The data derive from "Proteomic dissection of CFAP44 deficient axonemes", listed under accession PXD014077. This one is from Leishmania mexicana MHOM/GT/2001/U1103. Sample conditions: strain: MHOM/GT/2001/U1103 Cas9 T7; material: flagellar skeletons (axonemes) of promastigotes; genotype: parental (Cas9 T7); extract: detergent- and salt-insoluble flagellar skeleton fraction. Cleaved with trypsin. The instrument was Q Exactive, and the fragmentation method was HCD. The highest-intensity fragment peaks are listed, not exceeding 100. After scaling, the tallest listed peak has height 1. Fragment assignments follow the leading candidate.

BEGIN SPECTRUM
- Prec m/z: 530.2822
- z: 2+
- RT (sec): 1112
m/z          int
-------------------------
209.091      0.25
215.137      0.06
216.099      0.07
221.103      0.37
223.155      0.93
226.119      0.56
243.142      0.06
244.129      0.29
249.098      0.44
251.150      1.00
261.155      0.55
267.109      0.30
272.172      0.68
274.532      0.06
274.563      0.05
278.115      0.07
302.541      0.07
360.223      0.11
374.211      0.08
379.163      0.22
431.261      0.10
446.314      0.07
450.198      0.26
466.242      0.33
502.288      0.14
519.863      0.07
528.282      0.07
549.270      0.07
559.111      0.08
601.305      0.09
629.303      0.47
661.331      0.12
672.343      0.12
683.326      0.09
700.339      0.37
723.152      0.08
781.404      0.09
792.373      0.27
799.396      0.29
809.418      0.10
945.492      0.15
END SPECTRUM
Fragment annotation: 261.155: y2, 360.223: y3, 431.261: y4, 809.418: y7, 251.150: b2, 466.242: b4, 629.303: b5, 700.339: b6, 799.396: b7, 243.142: y2-H2O, 244.129: y2-NH3, 781.404: b7-H2O, 223.155: a2, 601.305: a5, 672.343: a6, 215.137: LT internal, 216.099: TN internal, 278.115: NY internal, 379.163: TNY internal, 450.198: TNYA internal
Leading candidate: HLTNYAVNK, 99%
Elemental formula: C47H74N14O14
Error: -1.0 ppm
Explained intensity: 58%